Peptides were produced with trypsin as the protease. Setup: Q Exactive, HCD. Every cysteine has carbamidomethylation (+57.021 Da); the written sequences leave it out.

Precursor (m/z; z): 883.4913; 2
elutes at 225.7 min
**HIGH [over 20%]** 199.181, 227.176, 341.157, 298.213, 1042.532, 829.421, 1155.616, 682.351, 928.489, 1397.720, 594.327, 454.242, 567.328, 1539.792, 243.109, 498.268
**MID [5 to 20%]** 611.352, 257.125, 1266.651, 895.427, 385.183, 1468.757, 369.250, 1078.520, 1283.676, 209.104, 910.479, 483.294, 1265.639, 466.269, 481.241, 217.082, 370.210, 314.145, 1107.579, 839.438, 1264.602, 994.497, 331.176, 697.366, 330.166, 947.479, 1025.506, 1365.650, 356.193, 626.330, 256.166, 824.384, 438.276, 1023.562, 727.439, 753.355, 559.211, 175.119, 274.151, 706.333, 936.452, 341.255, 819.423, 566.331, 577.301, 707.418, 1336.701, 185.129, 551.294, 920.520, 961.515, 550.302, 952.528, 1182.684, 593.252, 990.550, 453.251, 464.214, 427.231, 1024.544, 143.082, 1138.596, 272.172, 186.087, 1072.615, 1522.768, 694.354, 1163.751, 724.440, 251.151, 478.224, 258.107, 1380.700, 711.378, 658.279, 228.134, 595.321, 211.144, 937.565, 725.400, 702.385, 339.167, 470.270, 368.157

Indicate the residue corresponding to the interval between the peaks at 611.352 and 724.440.
The two peaks differ by 113.088; this matches leucine or isoleucine (L/I), residue mass 113.084.

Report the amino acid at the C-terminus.
Asparagine, i.e. N.

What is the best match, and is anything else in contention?
LIAANQLNVFDLLHAN - probable

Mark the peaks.
mz,ion
143.082,internal AA
185.129,internal IA
186.087,y2-H2O
199.181,a2
209.104,internal HA
227.176,b2
228.134,internal LN
243.109,internal NQ
251.151,internal LH
256.166,internal IAA
257.125,internal AAN
298.213,b3
314.145,internal ANQ
341.157,y3
341.255,a4
356.193,internal NQL
369.250,b4
370.210,internal IAAN
385.183,internal AANQ
427.231,internal ANQL
454.242,y4
466.269,b5-NH3
483.294,b5
550.302,y5-NH3
567.328,y5
594.327,b6-NH3
611.352,b6
682.351,y6
724.440,b7
829.421,y7
910.479,y8-H2O
920.520,b9-NH3
928.489,y8
1025.506,y9-NH3
1042.532,y9
1138.596,y10-NH3
1155.616,y10
1266.651,y11-NH3
1283.676,y11
1380.700,y12-NH3
1397.720,y12
1468.757,y13
1522.768,y14-NH3
1539.792,y14

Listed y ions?
y3, y4, y5, y6, y7, y8, y9, y10, y11, y12, y13 and y14.

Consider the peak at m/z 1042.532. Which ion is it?
The identity of the m/z 1042.532 peak is y9: the last 9 residues (NVFDLLHAN), charge 1+.

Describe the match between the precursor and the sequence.
Theory gives m/z 883.4834; the error is then +8.9 ppm.